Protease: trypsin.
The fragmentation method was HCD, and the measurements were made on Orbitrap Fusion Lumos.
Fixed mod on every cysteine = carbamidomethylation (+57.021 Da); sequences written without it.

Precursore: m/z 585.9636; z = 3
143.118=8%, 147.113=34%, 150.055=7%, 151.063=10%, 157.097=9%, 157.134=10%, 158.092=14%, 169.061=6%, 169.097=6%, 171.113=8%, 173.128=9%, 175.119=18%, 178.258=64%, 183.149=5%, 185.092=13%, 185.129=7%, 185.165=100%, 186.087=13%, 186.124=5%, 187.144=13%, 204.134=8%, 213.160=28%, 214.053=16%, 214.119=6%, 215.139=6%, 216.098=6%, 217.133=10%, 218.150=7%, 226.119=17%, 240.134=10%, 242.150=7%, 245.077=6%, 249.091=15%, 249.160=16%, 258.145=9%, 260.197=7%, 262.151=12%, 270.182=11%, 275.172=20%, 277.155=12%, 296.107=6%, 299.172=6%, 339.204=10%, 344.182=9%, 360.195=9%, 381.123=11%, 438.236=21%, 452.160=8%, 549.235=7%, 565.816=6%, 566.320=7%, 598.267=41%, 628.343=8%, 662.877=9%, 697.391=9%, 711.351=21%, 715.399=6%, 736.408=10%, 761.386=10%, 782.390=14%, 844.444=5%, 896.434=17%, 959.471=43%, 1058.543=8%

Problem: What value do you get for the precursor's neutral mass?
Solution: 1754.869 Da, obtained as 3 × (m/z − 1.00728).

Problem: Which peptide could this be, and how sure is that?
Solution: LVM(ox)KDSAVNAICYGAK
ID confidence: confident
Competing matches: none close

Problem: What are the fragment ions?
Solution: 147.11 = y1; 218.15 = y2; 275.17 = y3; 438.24 = y4; 598.27 = y5; 711.35 = y6; 782.39 = y7; 896.43 = y8; 213.16 = b2; 360.20 = b3; 761.39 = b7; 258.15 = y3-NH3; 697.39 = b7-CH4SO; 185.17 = a2; 299.17 = internal-NAI; 381.12 = internal-CYG; 452.16 = internal-CYGA

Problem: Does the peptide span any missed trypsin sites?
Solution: Cleavage was missed after K4, for a total of 1.

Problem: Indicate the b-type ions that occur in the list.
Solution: b2, b3 and b7.